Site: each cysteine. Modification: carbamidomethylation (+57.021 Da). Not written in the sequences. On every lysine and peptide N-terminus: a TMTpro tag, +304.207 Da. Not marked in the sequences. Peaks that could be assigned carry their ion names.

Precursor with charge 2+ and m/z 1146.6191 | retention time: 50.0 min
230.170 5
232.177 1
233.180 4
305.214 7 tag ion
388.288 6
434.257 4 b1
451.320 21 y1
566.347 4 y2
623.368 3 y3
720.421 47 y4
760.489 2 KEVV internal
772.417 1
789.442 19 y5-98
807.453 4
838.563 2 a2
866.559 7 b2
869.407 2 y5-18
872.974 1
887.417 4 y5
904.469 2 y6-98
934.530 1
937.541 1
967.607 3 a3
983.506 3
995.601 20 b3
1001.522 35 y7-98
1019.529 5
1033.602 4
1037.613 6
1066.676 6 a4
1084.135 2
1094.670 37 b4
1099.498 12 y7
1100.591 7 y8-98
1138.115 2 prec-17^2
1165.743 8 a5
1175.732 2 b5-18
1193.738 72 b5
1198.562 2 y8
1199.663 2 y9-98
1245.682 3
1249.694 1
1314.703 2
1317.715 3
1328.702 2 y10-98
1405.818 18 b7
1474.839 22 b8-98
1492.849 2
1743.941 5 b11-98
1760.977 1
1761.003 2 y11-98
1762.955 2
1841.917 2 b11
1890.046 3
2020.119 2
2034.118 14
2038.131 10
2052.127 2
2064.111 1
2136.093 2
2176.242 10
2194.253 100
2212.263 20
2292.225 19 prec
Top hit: EKEVVPDS(ph)PGDK
ID confidence: high
Formula: C79[13C]21H166N17[15N]6O34P
Calculated mass: 2291.2232 Da
Precursor mass error: +0.2 ppm
Matched intensity: 64%
Order not fixed by the main ion series: P6-D7

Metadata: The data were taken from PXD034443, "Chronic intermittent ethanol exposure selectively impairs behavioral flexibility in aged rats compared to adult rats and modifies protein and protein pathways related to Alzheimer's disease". The sample was sourced from Rattus norvegicus. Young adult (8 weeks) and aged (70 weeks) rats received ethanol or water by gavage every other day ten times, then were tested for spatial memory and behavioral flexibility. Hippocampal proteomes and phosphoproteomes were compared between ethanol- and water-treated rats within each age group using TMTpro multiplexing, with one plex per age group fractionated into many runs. Sample details: material: hippocampus; time: aged (70 weeks old at start); tmt mix: ethanol gavage and water gavage rats; fraction: 16. Digest: trypsin. Analysis was carried out on Q Exactive HF.